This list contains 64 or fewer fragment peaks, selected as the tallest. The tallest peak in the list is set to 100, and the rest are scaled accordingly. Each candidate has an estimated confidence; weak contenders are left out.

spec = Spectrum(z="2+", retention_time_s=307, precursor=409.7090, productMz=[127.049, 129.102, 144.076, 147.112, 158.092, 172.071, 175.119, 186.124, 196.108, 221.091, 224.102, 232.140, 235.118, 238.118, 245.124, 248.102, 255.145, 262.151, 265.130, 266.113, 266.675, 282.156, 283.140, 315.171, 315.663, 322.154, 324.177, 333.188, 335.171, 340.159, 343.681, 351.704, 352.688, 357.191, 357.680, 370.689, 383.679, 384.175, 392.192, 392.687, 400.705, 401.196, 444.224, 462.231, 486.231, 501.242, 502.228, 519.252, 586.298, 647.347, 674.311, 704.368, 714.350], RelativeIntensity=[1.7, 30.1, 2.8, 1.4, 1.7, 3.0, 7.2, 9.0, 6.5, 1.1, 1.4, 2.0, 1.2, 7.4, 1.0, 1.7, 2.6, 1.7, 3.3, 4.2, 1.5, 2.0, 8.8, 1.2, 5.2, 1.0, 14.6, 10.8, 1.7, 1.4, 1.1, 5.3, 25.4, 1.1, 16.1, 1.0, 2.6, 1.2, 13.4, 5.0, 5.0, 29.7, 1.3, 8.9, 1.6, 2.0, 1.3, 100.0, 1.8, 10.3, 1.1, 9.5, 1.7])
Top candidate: NGKGEASR
Posterior probability: 0.99
Other possibilities: none in contention
Mods: none
Theoretical neutral mass: 817.4042 Da
Share of listed intensity explained: 69%
Bond coverage: 7 of 7
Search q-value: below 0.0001
From protein: Alpha-galactosidase (Amuc_0855, B2UQF3)
Observed mass: 817.403 Da
Order not shown by the fragments: none
Interpreted peaks: 144.076 (a2), 158.092 (y1-17), 172.071 (b2), 175.119 (y1), 186.124 (int(GK)), 245.124 (y2-17), 262.151 (y2), 282.156 (b3-18), 283.140 (b3-17), 315.171 (y6-18^2), 315.663 (y6-17^2), 324.177 (y6^2), 333.188 (y3), 340.159 (b4-17), 343.681 (y7-18^2), 352.688 (y7^2), 357.191 (b4), 400.705 (precursor-18^2), 401.196 (precursor-17^2), 444.224 (y4-18), 462.231 (y4), 486.231 (b5), 501.242 (y5-18), 502.228 (y5-17), 519.252 (y5), 647.347 (y6), 704.368 (y7)

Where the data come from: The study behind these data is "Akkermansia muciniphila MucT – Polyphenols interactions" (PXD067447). Taxonomy: Akkermansia muciniphila ATCC BAA-835. Proteins were cut into peptides with trypsin. Instrument: Orbitrap Exploris 480 (fragmentation by HCD).